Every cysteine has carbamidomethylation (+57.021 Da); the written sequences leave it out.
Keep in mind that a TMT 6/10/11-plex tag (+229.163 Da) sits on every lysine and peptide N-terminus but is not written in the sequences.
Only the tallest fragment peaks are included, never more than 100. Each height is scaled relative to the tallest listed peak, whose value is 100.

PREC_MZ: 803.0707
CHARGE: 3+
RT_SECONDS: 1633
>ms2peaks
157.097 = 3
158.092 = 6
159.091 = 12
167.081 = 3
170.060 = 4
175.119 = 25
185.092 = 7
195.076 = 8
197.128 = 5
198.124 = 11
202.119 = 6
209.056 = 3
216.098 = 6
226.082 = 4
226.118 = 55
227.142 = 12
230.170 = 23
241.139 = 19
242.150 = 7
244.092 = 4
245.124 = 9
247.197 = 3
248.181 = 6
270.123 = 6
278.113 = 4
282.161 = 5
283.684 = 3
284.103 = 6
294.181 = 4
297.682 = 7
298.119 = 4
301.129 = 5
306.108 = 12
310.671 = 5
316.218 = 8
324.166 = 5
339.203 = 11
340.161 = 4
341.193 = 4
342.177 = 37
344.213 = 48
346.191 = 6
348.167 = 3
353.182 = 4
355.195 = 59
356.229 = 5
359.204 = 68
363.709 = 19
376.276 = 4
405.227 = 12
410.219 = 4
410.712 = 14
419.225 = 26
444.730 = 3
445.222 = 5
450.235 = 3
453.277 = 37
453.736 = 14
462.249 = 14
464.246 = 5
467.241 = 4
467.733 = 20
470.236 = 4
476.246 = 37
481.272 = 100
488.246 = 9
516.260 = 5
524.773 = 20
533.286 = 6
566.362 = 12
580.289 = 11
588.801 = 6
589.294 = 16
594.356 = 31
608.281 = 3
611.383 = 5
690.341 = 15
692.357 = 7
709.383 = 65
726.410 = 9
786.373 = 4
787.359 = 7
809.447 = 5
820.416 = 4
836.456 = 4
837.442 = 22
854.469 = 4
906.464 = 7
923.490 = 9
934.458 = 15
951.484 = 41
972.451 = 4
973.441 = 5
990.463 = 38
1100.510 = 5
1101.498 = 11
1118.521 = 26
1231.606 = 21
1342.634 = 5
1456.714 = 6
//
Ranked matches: {"NHLDQNPQLQWNTTEPSR": "99%"}
PTMs: only the fixed ones
Monoisotopic mass: 2406.1879 Da
Share of listed intensity explained: 83%
Bonds covered: 15 of 17
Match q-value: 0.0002
Measured neutral mass: 2406.190 Da
Order not shown by the fragments: W11-N12, P16-S17
Assignments: PS-CO internal = 157.097, y1-NH3 = 158.092, imm. W = 159.091, PS-H2O internal = 167.081, y1 = 175.119, PS internal = 185.092, PQ-CO internal = 198.124, NT internal = 216.098, PQ internal = 226.118, cleaved tag = 230.170, b2++ = 241.139, QL internal = 242.150, DQ internal = 244.092, y2-NH3 = 245.124, b3++ = 297.682, WN internal = 301.129, a1 = 316.218, PQL internal = 339.203, QNP internal = 340.161, y3-H2O = 341.193, y3-NH3 = 342.177, b1 = 344.213, b4-H2O++ = 346.191, b4++ = 355.195, y3 = 359.204, b5-H2O++ = 410.219, b5-NH3++ = 410.712, b5++ = 419.225, a2 = 453.277, b2-NH3 = 464.246, b6-H2O++ = 467.241, b6-NH3++ = 467.733, y4-H2O = 470.236, b6++ = 476.246, b2 = 481.272, y4 = 488.246, b7-NH3++ = 516.260, b7++ = 524.773, a3 = 566.362, b8-NH3++ = 580.289, b8++ = 588.801, y5 = 589.294, b3 = 594.356, y6 = 690.341, b4-NH3 = 692.357, b4 = 709.383, y7-H2O = 786.373, y7-NH3 = 787.359, a5 = 809.447, b5-NH3 = 820.416, b5 = 837.442, a6 = 923.490, b6-NH3 = 934.458, b6 = 951.484, y8-H2O = 972.451, y8-NH3 = 973.441, y8 = 990.463, y9-H2O = 1100.510, y9-NH3 = 1101.498, y9 = 1118.521, y10 = 1231.606, y11-NH3 = 1342.634, y12 = 1456.714

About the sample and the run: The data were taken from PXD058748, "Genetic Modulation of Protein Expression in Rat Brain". Source species: Rattus norvegicus. Conditions of this sample: material: whole brain. The digest was prepared with trypsin. Recorded with HCD fragmentation (instrument: Orbitrap Fusion).